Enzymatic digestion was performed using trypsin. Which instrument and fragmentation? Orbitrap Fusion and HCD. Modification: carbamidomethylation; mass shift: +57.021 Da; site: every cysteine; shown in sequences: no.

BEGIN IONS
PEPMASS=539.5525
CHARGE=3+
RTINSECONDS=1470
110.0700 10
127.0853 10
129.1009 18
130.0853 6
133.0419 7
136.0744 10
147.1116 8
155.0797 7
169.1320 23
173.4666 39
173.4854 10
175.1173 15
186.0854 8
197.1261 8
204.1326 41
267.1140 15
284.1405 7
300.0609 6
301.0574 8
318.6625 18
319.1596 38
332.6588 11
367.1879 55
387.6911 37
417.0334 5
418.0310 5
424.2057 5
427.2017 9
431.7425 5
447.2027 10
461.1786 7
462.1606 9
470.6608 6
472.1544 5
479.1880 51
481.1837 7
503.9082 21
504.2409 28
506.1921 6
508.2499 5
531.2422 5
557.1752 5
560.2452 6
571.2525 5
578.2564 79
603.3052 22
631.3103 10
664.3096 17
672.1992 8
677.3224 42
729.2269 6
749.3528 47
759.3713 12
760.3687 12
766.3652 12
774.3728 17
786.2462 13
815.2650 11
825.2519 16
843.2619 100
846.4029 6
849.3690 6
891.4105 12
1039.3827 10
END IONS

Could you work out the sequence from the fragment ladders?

Charge 3+ and m/z 539.5525 put the neutral mass of the precursor at 1615.636 Da.

y series read C-terminus first; origin at water plus a proton (19.018):
y1 147.1116: +128.0938 = K
y2 204.1326: +57.0210 = G
y3 319.1596: +115.0270 = maybe D
y4 479.1880: +160.0284 = C(+57.02)
y5 578.2564: +99.0684 = V
y6 677.3224: +99.0660 = V
y7 774.3728: +97.0504 = P
MH+ minus the last y ion: 842.27 = an unassigned stretch

b series from the N-terminal end, starting value H+ (1.007):
b(n) 557.1752: +556.1679 = an unassigned stretch
b(n) 672.1992: +115.0240 = D
b(n) 729.2269: +57.0277 = G
b(n) 786.2462: +57.0193 = G
b(n) 843.2619: +57.0157 = G
b(n) 1039.3827: +196.1208 = a gap (could be P + V, in either order)

Sequence with mass gaps: [556.1679]DGGGPVVC[115.0270]GK.

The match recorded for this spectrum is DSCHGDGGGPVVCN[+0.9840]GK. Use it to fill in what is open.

556.1679: DSC[+57.0215]HG, 556.170 by calculation
115.0270: N[+0.9840], 115.027 by calculation
Whole peptide: calculated 1615.636 Da, measured 1615.636.

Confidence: very strong
Annotated peaks: [(110.0700, "imm H"), (127.0853, "int(GP-CO)"), (129.1009, "y1-H2O"), (130.0853, "y1-NH3"), (133.0419, "imm C(cam)"), (147.1116, "y1"), (155.0797, "int(GP)"), (169.1320, "int(PV-CO)"), (197.1261, "int(PV)"), (204.1326, "y2"), (319.1596, "y3"), (387.6911, "y7 2+"), (461.1786, "y4-H2O"), (462.1606, "y4-NH3"), (470.6608, "b10 2+"), (479.1880, "y4"), (557.1752, "b5"), (571.2525, "int(PVVCN[+0.9840])"), (578.2564, "y5"), (672.1992, "b6"), (677.3224, "y6"), (729.2269, "b7"), (774.3728, "y7"), (786.2462, "b8"), (815.2650, "a9"), (825.2519, "b9-H2O"), (843.2619, "b9"), (1039.3827, "b11")]